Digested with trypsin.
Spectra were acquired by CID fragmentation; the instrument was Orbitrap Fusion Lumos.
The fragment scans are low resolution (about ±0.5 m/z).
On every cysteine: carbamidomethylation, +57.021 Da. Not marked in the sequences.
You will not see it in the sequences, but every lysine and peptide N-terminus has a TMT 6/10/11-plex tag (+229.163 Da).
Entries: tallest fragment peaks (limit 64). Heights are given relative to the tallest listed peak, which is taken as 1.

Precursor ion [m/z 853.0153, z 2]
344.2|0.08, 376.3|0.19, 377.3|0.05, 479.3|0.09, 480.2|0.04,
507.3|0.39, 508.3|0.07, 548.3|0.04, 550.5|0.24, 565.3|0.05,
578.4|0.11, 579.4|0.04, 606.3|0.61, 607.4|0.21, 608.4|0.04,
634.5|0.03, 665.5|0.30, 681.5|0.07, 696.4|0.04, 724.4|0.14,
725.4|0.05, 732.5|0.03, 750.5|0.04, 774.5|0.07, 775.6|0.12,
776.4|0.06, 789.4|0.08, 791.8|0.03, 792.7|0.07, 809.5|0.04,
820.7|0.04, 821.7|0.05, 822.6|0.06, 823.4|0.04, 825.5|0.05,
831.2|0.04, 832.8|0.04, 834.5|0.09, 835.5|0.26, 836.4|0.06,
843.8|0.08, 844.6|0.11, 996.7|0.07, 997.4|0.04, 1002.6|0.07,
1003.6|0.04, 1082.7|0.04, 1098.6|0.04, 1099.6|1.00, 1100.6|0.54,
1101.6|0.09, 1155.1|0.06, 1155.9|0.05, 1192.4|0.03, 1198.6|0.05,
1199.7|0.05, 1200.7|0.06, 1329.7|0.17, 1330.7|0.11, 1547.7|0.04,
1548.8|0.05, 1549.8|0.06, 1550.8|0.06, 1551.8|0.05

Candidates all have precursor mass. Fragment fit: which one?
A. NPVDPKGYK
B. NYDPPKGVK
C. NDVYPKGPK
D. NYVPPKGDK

D

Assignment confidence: very strong
Ion assignments: y1 376.3; y3 548.3; y5 1002.6; y6 1099.6; y6^2+ 550.5; y8^2+ 681.5; b1 344.2; b2 507.3; b3 606.3; b8 1329.7; b8^2+ 665.5; y6-NH3 1082.7; a2 479.3; a3 578.4; precursor-H2O^2+ 843.8; y1 isotope 377.3; b2 isotope 508.3; b3 isotope 607.4; y5 isotope 1003.6; y6 isotope 1100.6; b8 isotope 1330.7